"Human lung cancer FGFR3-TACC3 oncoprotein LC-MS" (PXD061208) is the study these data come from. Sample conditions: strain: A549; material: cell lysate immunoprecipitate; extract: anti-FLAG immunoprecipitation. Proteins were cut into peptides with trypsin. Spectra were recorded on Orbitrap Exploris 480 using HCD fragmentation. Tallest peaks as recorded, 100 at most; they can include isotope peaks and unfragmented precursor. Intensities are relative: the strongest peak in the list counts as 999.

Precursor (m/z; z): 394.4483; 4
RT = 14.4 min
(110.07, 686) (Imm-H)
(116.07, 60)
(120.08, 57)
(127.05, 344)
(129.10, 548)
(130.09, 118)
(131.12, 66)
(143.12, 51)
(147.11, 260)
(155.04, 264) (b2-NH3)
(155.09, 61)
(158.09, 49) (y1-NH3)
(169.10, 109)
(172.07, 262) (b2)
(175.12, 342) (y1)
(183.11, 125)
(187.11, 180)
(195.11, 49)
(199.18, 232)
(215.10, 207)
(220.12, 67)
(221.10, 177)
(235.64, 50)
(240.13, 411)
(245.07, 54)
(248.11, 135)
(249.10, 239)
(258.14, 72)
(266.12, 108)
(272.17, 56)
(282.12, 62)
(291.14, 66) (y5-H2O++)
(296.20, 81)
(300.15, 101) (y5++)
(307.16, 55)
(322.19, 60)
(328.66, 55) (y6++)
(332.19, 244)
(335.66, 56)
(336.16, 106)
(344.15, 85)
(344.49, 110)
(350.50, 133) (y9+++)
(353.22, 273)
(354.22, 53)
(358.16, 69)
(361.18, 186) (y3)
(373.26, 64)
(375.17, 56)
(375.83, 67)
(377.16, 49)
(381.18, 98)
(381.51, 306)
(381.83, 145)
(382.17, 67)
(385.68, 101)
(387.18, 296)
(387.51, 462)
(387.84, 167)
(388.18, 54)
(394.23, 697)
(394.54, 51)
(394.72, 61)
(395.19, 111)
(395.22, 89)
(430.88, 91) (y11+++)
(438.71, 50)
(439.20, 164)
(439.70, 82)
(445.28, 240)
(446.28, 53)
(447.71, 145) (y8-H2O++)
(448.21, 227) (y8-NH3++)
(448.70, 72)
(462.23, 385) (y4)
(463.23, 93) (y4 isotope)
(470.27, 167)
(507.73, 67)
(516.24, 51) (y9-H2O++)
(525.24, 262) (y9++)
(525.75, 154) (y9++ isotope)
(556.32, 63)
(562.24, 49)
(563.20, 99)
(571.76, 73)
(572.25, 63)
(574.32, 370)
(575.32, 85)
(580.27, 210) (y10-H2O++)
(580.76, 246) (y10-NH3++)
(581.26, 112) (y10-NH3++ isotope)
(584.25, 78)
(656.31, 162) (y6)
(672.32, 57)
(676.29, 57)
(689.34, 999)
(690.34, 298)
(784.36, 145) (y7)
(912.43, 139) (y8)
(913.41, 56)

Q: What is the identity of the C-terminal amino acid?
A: R, arginine.

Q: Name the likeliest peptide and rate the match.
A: {"GNLIQHQQGHTGER": "99%"}